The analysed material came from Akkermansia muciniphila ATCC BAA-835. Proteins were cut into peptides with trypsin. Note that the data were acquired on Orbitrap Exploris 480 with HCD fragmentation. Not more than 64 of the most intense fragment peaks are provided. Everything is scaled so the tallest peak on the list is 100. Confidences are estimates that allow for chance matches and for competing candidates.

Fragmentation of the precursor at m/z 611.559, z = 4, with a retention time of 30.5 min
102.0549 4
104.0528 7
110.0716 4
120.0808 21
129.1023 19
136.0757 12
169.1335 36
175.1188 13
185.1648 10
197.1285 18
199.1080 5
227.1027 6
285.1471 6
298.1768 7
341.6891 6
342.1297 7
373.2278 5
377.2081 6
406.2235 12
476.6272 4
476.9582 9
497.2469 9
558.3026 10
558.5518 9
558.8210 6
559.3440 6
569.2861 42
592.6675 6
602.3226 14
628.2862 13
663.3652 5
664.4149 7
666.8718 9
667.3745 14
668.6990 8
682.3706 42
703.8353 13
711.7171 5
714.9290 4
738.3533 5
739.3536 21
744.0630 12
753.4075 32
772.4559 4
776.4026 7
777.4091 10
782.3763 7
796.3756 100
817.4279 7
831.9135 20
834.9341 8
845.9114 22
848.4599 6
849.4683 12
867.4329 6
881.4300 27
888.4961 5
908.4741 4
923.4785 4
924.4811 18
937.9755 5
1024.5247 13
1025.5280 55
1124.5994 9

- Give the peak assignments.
  175.1188 y1 +R, 406.2235 y3 +CK, 569.2861 y4 +Y, 285.1471 y4++, 682.3706 y5 +L, 341.6891 y5++, 753.4075 y6 +A, 377.2081 y6++, 834.9341 y15++, 908.4741 y16++ +F, 497.2469 b4, 628.2862 b5 +M, 703.8353 b12++, 739.3536 b13++ +A, 796.3756 b14++ +N, 845.9114 b15++ +V, 881.4300 b16++ +A, 937.9755 b17++ +L, 199.1080 int. PE-CO, 227.1027 int. PE, 102.0549 immonium E, 104.0528 immonium M, 120.0808 immonium F, 136.0757 immonium Y

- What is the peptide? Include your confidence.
  RNPEMFGFGRVDANVALYCKR
Chance of being right: 99%